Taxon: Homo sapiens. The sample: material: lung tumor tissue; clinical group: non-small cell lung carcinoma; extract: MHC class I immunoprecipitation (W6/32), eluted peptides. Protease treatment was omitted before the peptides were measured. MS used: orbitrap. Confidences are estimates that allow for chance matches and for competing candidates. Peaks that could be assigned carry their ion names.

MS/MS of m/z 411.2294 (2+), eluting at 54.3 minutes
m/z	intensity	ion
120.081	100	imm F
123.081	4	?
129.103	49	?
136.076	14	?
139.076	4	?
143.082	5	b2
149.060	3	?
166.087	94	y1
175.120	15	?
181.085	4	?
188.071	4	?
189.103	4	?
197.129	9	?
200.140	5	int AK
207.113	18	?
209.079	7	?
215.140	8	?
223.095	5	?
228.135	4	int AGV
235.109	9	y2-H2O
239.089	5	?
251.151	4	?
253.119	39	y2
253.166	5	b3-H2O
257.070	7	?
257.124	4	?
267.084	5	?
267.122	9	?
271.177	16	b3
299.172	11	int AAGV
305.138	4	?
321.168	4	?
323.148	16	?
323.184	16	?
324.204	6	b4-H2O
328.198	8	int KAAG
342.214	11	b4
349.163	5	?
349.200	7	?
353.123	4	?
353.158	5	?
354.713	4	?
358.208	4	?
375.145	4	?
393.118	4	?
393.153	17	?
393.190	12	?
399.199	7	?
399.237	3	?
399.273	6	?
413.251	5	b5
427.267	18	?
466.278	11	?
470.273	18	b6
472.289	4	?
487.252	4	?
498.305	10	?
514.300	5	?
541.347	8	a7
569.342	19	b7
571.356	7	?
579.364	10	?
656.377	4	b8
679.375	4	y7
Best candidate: AAKAAGVSF
Posterior probability: 99%
Modified residues: none | Mass error: -0.1 ppm | Bond coverage: 7 of 8 | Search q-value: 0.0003 | Protein: Glutamate-rich protein 1 (ERICH1, Q86X53) | Measured neutral mass: 820.444 Da | Order taken from the database: none